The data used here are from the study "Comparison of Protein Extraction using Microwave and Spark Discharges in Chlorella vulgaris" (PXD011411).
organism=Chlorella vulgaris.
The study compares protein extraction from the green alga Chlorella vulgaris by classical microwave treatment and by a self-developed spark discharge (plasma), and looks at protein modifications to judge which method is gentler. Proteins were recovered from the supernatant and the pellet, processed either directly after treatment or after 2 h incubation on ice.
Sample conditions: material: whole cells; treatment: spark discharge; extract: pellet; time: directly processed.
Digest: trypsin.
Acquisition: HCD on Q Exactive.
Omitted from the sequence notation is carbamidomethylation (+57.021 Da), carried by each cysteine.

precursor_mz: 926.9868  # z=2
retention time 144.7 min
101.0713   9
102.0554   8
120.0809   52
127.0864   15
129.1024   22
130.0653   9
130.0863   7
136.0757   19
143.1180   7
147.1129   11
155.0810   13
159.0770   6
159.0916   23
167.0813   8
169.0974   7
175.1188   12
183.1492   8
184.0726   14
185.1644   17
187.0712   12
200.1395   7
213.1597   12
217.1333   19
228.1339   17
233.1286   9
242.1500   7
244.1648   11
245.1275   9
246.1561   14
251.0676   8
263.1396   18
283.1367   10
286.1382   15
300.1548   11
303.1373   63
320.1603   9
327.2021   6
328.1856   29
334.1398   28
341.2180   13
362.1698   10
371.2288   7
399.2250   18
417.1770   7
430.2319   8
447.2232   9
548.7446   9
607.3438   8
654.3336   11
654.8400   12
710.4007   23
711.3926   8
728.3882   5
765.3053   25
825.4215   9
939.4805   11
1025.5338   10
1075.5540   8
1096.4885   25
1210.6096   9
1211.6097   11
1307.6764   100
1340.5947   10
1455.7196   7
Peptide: LVDAFPGQSIDFFGAIR, probability 0.80; alternatively LVDAFPGQSIDFFGALR, probability 0.20
Leucine and isoleucine cannot be told apart here.
Precursor neutral mass: 1851.959 Da
Fragment matches, taking the likeliest candidate: y1 175.1188, y6 710.4007, y7 825.4215, y9 1025.5338, y11 1210.6096, y12 1307.6764, y12++ 654.3336, b2 213.1597, b3 328.1856, b4 399.2250, a2 185.1644, a4 371.2288, internal GAI 242.1500, internal VDA 286.1382, internal DAF 334.1398, Imm-Q 101.0713, Imm-F 120.0809, y12++ isotope 654.8400, y11 isotope 1211.6097